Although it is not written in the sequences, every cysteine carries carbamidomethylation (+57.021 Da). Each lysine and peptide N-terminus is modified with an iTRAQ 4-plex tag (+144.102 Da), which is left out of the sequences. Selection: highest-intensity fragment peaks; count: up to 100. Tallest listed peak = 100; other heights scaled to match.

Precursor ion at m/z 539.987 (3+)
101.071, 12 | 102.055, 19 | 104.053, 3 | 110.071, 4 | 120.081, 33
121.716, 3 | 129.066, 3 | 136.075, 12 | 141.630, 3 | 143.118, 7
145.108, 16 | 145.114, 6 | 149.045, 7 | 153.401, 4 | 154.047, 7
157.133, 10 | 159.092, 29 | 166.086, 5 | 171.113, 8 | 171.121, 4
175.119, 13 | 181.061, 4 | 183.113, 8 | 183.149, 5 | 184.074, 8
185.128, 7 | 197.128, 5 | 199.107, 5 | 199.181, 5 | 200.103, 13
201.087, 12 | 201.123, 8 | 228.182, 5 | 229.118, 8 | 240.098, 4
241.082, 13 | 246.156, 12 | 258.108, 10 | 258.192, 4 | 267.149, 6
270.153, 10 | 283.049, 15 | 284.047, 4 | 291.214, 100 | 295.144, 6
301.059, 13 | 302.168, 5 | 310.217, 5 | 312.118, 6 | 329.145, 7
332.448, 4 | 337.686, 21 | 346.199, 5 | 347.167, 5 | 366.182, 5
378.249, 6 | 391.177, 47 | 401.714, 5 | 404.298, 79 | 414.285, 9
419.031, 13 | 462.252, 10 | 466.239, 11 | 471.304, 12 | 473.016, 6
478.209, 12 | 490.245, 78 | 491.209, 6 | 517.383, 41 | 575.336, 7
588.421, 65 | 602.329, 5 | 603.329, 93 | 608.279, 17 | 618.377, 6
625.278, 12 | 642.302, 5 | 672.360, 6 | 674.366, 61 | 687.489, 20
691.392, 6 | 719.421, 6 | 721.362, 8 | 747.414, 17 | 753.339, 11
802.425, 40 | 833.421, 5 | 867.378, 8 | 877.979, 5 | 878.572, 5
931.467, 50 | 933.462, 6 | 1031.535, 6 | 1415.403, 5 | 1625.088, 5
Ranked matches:
  MDVLAQEVALLK (prob. 99%)
Molecular formula: C67[13C]6H128N16[15N]2O20S | Calculated mass: 1616.9415 Da | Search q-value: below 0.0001 | Protein's organism: Mus musculus | Order not fixed by the main ion series: M1-D2
Marked peaks: 101.071 [immonium Q] | 102.055 [immonium E] | 104.053 [immonium M] | 143.118 [internal VA-CO] | 145.108 [cleaved tag] | 157.133 [internal LA-CO] | 171.113 [internal VA] | 185.128 [internal LA] | 200.103 [internal AQ] | 201.123 [internal EV-CO] | 229.118 [internal EV] | 240.098 [internal QE-H2O] | 258.108 [internal QE] | 291.214 [y1] | 329.145 [internal AQE] | 391.177 [b2] | 404.298 [y2] | 462.252 [a3] | 490.245 [b3] | 517.383 [y3] | 575.336 [a4] | 588.421 [y4] | 603.329 [b4] | 674.366 [b5] | 687.489 [y5] | 802.425 [b6] | 931.467 [b7]

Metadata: The biological source of the sample is Mus musculus. Conditions of this sample: material: sperm; itraq mix: Cmtm4 knockout and wild type. Digested with trypsin. Run on Q Exactive.